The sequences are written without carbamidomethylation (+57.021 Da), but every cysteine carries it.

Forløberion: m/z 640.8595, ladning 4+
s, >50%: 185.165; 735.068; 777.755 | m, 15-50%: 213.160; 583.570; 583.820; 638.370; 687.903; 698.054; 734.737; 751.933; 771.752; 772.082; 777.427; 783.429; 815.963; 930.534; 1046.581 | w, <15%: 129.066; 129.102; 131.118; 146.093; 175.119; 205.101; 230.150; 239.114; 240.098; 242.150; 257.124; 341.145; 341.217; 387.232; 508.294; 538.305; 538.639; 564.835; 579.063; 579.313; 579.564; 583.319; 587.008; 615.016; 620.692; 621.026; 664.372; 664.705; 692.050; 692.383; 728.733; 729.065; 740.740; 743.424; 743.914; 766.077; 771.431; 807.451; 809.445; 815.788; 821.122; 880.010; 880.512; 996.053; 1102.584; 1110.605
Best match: VLQQTMTKQQVFLLERWKQR (prob. 99%)
Modified residues: none
Formula: C115H190N34O30S
Calculated monoisotopic mass: 2559.4108 Da
Precursor error: -0.7 ppm
Backbone bonds with an ion: 15 of 19
Protein match: Mitochondrial genome maintenance exonuclease 1 (MGME1, Q9BQP7)
Protein positions: 136-155
Species: Homo sapiens
Neutral mass: 2559.409 Da
Order not fixed by the main ion series: L14-E15, R16-Q19
Peak assignments: 175.119 y1, 387.232 y5++, 508.294 y7++, 564.835 y8++, 638.370 y9++, 687.903 y10++, 751.933 y11++, 815.963 y12++, 880.010 y13++, 587.008 y13+++, 930.534 y14++, 620.692 y14+++, 996.053 y15++, 664.372 y15+++, 1046.581 y16++, 698.054 y16+++, 1110.605 y17++, 740.740 y17+++, 783.429 y18+++, 821.122 y19+++, 213.160 b2, 341.217 b3, 743.424 y11-NH3++, 807.451 y12-NH3++, 185.165 a2, 230.150 int TK, 242.150 int LQ, 257.124 int QQ, 621.026 y14+++ iso1, 664.705 y15+++ iso1, 880.512 y13++ iso1

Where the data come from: Material from Homo sapiens was analysed. Cleavage enzyme: trypsin. Fragmentation method: HCD.